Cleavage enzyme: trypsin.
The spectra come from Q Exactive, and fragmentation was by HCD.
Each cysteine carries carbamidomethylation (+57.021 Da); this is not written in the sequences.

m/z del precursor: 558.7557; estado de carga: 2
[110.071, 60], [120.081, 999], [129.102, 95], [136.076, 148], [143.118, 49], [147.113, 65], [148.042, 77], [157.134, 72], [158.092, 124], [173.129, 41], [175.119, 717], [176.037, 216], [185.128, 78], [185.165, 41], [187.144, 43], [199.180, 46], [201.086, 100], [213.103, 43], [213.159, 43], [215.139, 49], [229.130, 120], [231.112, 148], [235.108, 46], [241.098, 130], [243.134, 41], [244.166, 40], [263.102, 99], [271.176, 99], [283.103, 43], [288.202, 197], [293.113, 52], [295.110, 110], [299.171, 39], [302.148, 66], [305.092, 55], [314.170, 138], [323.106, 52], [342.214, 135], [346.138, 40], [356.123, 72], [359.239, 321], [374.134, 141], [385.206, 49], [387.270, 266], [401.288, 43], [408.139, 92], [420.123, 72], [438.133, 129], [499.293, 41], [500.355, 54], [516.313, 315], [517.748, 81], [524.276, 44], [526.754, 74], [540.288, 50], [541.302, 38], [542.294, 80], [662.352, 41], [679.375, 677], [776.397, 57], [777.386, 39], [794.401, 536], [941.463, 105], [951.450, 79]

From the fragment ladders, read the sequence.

The precursor at m/z 558.7557, charge 2+, has a neutral mass of 1115.497 Da.

y series, C-terminal end first, starting from the mass of water plus a proton (19.018):
y1 175.119: +156.101 = R
y2 288.202: +113.083 = L/I
y3 387.270: +99.068 = V
y4 516.313: +129.043 = E
y5 679.375: +163.062 = Y
y6 794.401: +115.026 = D
y7 941.463: +147.062 = F
Remainder from the last y ion to MH+: 175.04 = M(+15.99) with the terminal +27.99

b series from the N-terminal end, starting value H+ (1.007):
b1 176.037: +175.030 = M(+15.99) with the terminal +27.99
b2 323.106: +147.069 = F
b3 438.133: +115.027 = D

The match is the peptide [+27.9949]-M[+15.9949]FDYEVLR. Its calculated mass is 1115.496 Da. The mass differences alone cannot distinguish L from I.

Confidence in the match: fairly confident, 90%
Fragment ions:
m/z 120.081: imm(F)
m/z 136.076: imm(Y)
m/z 148.042: a1
m/z 158.092: y1-NH3
m/z 175.119: y1
m/z 176.037: b1
m/z 185.165: int VL-CO
m/z 213.159: int VL
m/z 235.108: int FD-CO
m/z 263.102: int FD
m/z 271.176: y2-NH3
m/z 288.202: y2
m/z 293.113: int YE
m/z 295.110: a2
m/z 305.092: b2-H2O
m/z 323.106: b2
m/z 374.134: b3-CH4SO
m/z 387.270: y3
m/z 408.139: int DYE
m/z 420.123: b3-H2O
m/z 438.133: b3
m/z 516.313: y4
m/z 526.754: parent-CH4SO 2+
m/z 662.352: y5-NH3
m/z 679.375: y5
m/z 776.397: y6-H2O
m/z 794.401: y6
m/z 941.463: y7